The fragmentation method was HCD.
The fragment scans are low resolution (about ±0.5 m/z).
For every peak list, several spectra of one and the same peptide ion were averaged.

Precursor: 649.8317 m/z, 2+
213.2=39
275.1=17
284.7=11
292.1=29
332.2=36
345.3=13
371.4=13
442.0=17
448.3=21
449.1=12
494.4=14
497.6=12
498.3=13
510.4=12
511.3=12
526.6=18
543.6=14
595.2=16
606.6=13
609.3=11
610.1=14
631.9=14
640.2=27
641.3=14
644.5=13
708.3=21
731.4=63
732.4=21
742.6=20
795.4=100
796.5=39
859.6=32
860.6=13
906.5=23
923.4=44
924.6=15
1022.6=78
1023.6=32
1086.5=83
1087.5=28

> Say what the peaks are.
b2 213.2
y3 448.3
y4 595.2
y5 708.3
y6 795.4
y6 isotope 796.5
y7-NH3 906.5
y7 923.4
y8 1086.5
y8 isotope 1087.5

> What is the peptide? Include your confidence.
LVYQSLM[+15.9949]WSR
Est. probability: 0.99
Also possible: none in contention

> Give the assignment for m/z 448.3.
It is y3 at m/z 448.3: the last 3 residues (WSR), charge 1+.

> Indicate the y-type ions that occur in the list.
y3, y4, y5, y6, y7 and y8.